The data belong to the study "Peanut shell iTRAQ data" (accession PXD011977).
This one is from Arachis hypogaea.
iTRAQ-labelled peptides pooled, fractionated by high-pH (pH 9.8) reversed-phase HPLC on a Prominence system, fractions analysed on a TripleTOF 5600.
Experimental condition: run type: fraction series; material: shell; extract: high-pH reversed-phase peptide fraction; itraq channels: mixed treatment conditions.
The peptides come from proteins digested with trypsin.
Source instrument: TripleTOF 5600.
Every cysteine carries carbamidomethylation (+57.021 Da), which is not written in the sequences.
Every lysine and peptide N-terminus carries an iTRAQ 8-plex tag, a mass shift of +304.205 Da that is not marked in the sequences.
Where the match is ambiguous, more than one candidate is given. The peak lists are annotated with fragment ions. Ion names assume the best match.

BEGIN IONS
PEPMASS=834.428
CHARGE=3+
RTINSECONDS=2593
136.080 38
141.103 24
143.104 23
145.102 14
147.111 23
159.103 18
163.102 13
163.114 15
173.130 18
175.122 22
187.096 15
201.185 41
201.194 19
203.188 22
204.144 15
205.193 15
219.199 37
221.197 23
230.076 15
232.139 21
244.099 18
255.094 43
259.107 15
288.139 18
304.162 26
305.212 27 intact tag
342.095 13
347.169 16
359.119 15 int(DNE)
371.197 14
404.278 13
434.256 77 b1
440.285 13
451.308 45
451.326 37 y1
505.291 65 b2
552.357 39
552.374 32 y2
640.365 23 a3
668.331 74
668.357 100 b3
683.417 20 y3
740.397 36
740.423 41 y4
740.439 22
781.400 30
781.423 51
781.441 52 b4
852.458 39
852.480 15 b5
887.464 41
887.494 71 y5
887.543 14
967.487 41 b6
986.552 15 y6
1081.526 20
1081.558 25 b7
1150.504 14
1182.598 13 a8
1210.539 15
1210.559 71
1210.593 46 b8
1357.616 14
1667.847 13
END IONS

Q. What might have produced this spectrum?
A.
1) EAYLADNEFGTVFGMTK - confident

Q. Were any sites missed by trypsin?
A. Zero.